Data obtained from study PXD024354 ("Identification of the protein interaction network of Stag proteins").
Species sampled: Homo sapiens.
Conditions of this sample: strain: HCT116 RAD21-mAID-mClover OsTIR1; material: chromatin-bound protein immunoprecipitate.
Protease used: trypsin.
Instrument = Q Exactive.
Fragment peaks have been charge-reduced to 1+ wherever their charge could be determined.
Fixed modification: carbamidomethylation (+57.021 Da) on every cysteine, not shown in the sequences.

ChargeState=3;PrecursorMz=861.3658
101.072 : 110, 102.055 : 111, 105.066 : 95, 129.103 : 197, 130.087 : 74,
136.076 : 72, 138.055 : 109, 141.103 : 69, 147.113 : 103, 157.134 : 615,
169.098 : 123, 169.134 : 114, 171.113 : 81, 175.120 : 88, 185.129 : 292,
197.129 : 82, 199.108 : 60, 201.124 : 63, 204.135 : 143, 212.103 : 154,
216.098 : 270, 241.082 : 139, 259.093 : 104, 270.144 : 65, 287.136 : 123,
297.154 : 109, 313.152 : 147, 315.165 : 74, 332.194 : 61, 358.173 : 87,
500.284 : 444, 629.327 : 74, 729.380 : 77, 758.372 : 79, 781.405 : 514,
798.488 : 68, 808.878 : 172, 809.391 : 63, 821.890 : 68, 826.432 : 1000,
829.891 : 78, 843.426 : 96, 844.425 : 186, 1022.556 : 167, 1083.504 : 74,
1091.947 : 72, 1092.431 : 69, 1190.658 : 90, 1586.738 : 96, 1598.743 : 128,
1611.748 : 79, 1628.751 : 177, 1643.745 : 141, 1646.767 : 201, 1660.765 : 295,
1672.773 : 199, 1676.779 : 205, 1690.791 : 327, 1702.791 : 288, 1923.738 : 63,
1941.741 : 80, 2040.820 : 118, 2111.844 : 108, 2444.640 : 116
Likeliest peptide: ALSQAAVEEEEEEEEEEEPAQGK + a sodium ion in place of a proton (+21.982 Da) (site open)
ID confidence: strong
Protein: RRP12-like protein (RRP12, Q5JTH9) | Protein's organism: Homo sapiens | Observed mass: 2581.076 Da
Interpreted peaks: 147.113 [y1], 204.135 [y2], 332.194 [y3], 500.284 [y5], 629.327 [y6], 315.165 [y6²⁺], 758.372 [y7], 1941.741 [y16], 2040.820 [y17], 2111.844 [y18], 1091.947 [y19²⁺], 185.129 [b2], 129.103 [y1-H2O], 130.087 [y1-NH3], 1923.738 [y16-H2O], 157.134 [a2], 287.136 [internal SQA], 297.154 [internal PAQ], 358.173 [internal SQAA], 101.072 [imm(Q)], 102.055 [imm(E)]